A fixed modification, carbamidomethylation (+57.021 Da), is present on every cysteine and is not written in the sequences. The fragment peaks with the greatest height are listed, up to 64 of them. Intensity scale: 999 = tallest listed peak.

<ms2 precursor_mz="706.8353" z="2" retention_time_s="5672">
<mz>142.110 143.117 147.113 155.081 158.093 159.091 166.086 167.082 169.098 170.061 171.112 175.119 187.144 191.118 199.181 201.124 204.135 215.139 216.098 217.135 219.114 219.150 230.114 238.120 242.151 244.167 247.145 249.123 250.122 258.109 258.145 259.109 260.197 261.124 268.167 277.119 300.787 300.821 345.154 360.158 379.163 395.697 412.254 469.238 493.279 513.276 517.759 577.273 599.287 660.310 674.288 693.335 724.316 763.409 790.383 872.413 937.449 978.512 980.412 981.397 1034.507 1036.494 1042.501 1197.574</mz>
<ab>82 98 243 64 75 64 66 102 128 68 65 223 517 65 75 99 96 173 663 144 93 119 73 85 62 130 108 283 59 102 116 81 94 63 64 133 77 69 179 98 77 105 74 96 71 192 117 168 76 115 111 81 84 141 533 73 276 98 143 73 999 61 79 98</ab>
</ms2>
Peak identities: {"y1 +R": 175.119, "y6": 693.335, "y7 +P": 790.383, "y7^2+": 395.697, "y8 +F": 937.449, "y8^2+": 469.238, "y9 +P": 1034.507, "y9^2+": 517.759, "y10 +Y": 1197.574, "y10^2+": 599.287, "b2 +TN": 216.098, "b3 +Y": 379.163, "y1-NH3": 158.093, "int. GEA": 258.109}
Possible identities: {"TNYPFPGEAFNR": "99%"}
PTMs: none
Calculated mass: 1411.6521 Da
Error: +2.8 ppm
Intensity explained: 39%
Bond coverage: 6 of 11
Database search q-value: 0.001
Protein's organism: Rattus norvegicus
Peptide ends: one end was not made by the enzyme

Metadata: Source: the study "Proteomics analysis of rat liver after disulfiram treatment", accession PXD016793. Organism of origin: Rattus norvegicus. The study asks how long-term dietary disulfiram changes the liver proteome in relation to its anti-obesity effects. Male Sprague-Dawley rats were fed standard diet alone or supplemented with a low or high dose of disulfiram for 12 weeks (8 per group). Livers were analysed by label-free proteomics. Recorded for this sample: strain: Sprague-Dawley; material: liver; treatment: disulfiram; dose: 100 mg/kg body weight; medium: standard diet; time: 12 weeks. Proteins were subjected to digestion with trypsin. Spectra were acquired by HCD fragmentation; the instrument was Q Exactive.